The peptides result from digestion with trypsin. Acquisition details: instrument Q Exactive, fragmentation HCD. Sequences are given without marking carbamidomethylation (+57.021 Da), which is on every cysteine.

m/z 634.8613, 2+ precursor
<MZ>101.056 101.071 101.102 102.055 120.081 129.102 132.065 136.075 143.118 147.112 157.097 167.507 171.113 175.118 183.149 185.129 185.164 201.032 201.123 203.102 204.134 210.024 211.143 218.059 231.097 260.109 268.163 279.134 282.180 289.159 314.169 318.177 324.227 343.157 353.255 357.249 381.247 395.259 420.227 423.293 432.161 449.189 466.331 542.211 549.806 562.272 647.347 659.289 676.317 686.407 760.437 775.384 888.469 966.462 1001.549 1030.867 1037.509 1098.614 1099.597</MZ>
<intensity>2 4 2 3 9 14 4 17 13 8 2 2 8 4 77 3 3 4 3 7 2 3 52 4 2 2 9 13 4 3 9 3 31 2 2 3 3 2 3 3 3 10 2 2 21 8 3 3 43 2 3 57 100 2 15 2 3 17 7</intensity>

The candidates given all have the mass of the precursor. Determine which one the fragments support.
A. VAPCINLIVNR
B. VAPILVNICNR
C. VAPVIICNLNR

B, that is, VAPILVNICNR. Matching the b and y ions to the spectrum gives 7 for A, 13 for B and 8 for C.

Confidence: confident
Assigned peaks: [(143.118, "a2+"), (171.113, "b2+"), (175.118, "y1+"), (183.149, "PI-CO internal"), (211.143, "PI internal"), (268.163, "b3+"), (282.180, "API internal"), (289.159, "y2+"), (324.227, "PIL internal"), (353.255, "a4+"), (381.247, "b4+"), (423.293, "PILV internal"), (432.161, "y3-NH3+"), (449.189, "y3+"), (549.806, "y9++"), (562.272, "y4+"), (659.289, "y5-NH3+"), (676.317, "y5+"), (775.384, "y6+"), (888.469, "y7+"), (1001.549, "y8+"), (1098.614, "y9+")]